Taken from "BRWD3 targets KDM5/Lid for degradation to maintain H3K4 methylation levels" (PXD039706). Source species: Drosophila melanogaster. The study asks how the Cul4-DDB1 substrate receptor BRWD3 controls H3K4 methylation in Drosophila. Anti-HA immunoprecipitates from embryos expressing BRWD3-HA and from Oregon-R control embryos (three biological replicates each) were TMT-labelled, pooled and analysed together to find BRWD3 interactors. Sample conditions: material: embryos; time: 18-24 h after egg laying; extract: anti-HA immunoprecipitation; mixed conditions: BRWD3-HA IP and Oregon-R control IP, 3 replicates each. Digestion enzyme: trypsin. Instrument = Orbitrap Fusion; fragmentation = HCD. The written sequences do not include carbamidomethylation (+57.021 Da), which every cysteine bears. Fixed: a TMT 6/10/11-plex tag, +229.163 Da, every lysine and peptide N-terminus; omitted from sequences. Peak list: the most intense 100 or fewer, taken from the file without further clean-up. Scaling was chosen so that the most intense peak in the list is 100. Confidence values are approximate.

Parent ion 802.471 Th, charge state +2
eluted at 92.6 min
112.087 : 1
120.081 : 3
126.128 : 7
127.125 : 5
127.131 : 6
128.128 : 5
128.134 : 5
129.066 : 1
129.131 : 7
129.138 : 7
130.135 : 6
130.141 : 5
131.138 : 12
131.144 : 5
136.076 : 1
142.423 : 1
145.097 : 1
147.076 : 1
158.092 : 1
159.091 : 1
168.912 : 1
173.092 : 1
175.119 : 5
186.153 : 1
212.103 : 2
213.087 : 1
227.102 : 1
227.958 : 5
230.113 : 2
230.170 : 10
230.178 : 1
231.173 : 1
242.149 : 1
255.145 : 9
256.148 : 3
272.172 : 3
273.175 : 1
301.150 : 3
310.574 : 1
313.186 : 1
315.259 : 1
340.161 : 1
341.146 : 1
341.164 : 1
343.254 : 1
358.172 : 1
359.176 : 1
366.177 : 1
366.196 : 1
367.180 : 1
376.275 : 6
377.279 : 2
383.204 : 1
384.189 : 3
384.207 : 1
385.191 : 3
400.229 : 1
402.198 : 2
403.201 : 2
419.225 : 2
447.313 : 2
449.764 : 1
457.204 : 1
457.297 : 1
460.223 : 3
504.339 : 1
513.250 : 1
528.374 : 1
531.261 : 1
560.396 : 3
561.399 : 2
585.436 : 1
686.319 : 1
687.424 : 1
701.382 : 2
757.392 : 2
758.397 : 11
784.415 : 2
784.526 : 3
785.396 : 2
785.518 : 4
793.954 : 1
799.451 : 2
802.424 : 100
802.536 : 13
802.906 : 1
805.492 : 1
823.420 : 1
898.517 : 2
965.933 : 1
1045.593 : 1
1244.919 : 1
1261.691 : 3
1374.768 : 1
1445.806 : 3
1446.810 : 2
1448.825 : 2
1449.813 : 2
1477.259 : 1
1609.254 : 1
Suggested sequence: INVNEVFATIVR
Probability correct: 90%
Lower-ranked matches: n/a
PTMs: only the fixed ones | Explained intensity: 30% | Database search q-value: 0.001 | From protein: small monomeric GTPase (Rap2l, O96692) | Location: 151-162 | Species: Drosophila melanogaster | Precursor neutral mass: 1602.927 Da | Order not shown by the fragments: V3-E5, A8-V11
Fragment assignments:
112.087  R-NH3 immonium
120.081  F immonium
126.128  tag reporter
127.125  tag reporter
127.131  tag reporter
128.128  tag reporter
128.134  tag reporter
129.131  tag reporter
129.138  tag reporter
130.135  tag reporter
130.141  tag reporter
131.138  tag reporter
131.144  tag reporter
158.092  y1-NH3+
175.119  y1+
230.170  cleaved tag
231.173  cleaved tag isotope
315.259  a1+
343.254  b1+
457.297  b2+
528.374  a3+
793.954  prec-NH3++
799.451  b5+
805.492  y7+
898.517  b6+
1045.593  b7+
1261.691  y11+